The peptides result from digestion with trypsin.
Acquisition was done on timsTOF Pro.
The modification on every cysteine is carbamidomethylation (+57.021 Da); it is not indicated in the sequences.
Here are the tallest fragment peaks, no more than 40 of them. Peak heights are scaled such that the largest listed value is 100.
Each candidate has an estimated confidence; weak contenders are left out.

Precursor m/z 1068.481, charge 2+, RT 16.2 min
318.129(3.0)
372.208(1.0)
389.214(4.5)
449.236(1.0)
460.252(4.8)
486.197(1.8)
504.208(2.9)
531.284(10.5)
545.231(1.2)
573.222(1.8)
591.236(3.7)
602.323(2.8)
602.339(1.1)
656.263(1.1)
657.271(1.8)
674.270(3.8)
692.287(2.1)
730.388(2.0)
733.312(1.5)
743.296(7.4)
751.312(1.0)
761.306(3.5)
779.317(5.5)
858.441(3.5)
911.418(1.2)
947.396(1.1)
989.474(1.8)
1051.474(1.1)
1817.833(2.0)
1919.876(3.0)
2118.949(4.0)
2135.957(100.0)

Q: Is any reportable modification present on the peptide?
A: Nope.

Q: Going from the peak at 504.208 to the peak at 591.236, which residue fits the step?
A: Difference 87.028, in line with serine (S) (residue mass 87.032).

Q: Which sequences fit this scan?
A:
#1 SETWSTSPAEAMQQAAAQNK | secure, 99%

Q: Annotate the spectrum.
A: {"318.13": "b3", "389.21": "y3", "460.25": "y4", "486.20": "b4-H2O", "504.21": "b4", "531.28": "y5", "573.22": "b5-H2O", "591.24": "b5", "602.32": "y6", "674.27": "b6-H2O", "692.29": "b6", "730.39": "y7", "761.31": "b7-H2O", "779.32": "b7", "858.44": "y8", "947.40": "b9", "989.47": "y9", "1919.88": "y18", "2135.96": "prec"}

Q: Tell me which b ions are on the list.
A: b3, b4, b5, b6, b7 and b9.